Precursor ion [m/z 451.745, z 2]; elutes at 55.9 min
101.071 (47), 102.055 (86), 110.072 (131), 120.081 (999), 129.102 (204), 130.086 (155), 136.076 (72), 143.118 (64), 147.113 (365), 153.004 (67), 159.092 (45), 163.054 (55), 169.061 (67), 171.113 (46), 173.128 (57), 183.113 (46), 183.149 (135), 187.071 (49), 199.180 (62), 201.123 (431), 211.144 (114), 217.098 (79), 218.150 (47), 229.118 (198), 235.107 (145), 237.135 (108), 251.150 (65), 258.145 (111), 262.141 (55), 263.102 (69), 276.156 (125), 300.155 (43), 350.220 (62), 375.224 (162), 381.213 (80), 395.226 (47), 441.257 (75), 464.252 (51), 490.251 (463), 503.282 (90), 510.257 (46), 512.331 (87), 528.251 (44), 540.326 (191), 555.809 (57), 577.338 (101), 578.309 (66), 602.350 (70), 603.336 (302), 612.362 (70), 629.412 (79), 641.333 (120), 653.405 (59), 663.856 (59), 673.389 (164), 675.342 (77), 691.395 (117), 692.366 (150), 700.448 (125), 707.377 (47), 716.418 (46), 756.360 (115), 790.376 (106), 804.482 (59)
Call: EGLLDVEK
Confidence in the match: very strong
Modified residues: none; Elemental formula: C39H67N9O15; Calculated monoisotopic mass: 901.4757 Da; Explained intensity: 29%; Cleavages seen: 6 of 7; Protein's organism: Mus musculus; Precursor neutral mass: 901.475 Da
Peaks accounted for:
101.071 47 ?
102.055 86 a1
110.072 131 ?
120.081 999 ?
129.102 204 y1-H2O
130.086 155 y1-NH3
136.076 72 ?
143.118 64 ?
147.113 365 y1
153.004 67 ?
159.092 45 ?
163.054 55 ?
169.061 67 b2-H2O
171.113 46 ?
173.128 57 ?
183.113 46 ?
183.149 135 ?
187.071 49 b2
199.180 62 ?
201.123 431 ?
211.144 114 ?
217.098 79 ?
218.150 47 ?
229.118 198 ?
235.107 145 ?
237.135 108 ?
251.150 65 ?
258.145 111 y2-H2O
262.141 55 ?
263.102 69 ?
276.156 125 y2
300.155 43 b3
350.220 62 ?
375.224 162 y3
381.213 80 ?
395.226 47 b4-H2O
441.257 75 ?
464.252 51 ?
490.251 463 y4
503.282 90 ?
510.257 46 b5-H2O
512.331 87 ?
528.251 44 ?
540.326 191 ?
555.809 57 ?
577.338 101 ?
578.309 66 ?
602.350 70 ?
603.336 302 y5
612.362 70 ?
629.412 79 ?
641.333 120 ?
653.405 59 ?
663.856 59 ?
673.389 164 ?
675.342 77 ?
691.395 117 ?
692.366 150 ?
700.448 125 ?
707.377 47 ?
716.418 46 y6
756.360 115 ?
790.376 106 ?
804.482 59 ?

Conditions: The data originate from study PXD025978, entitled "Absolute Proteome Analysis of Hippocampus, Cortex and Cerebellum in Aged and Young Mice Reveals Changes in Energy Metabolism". Material from Mus musculus was analysed. The sample: strain: C57BL/10J; extract: SDS lysate, MED FASP LysC and trypsin digest. Peptides were generated by digestion with trypsin. The fragmentation method was HCD, and the measurements were made on Q Exactive HF.